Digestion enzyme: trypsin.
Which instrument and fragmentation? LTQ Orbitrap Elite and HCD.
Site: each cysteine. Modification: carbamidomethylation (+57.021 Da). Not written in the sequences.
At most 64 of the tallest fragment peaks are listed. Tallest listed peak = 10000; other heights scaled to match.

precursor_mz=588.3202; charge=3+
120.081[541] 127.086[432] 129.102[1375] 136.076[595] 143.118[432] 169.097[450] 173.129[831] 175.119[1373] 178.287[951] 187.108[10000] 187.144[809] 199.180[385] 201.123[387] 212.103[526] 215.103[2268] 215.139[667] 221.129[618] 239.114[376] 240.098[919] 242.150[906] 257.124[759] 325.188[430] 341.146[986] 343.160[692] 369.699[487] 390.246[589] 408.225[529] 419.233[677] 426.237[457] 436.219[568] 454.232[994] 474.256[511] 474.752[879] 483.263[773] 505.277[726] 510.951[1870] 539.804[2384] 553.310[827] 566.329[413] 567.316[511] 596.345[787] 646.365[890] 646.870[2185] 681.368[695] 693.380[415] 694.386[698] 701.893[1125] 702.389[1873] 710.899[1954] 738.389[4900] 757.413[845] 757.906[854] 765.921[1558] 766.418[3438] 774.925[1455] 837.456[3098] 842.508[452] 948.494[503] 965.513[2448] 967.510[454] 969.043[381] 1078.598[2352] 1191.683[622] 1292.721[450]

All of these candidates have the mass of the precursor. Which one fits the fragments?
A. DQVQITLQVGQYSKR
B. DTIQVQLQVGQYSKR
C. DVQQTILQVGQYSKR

The answer is C.

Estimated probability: 0.99
Fragment annotation: {"175.119": "y1 +R", "390.246": "y3 +SK", "553.310": "y4 +Y", "681.368": "y5 +Q", "738.389": "y6 +G", "369.699": "y6(2+)", "837.456": "y7 +V", "419.233": "y7(2+)", "965.513": "y8 +Q", "483.263": "y8(2+)", "1078.598": "y9 +L", "539.804": "y9(2+)", "1191.683": "y10 +I", "596.345": "y10(2+)", "1292.721": "y11 +T", "646.870": "y11(2+)", "710.899": "y12(2+) +Q", "774.925": "y13(2+) +Q", "215.103": "b2 +DV", "343.160": "b3 +Q", "948.494": "y8-NH3", "474.256": "y8-H2O(2+)", "474.752": "y8-NH3(2+)", "701.893": "y12-H2O(2+)", "702.389": "y12-NH3(2+)", "765.921": "y13-H2O(2+)", "766.418": "y13-NH3(2+)", "187.108": "a2", "187.144": "int. TI-CO", "215.139": "int. TI", "242.150": "int. LQ", "257.124": "int. QQ", "136.076": "imm Y"}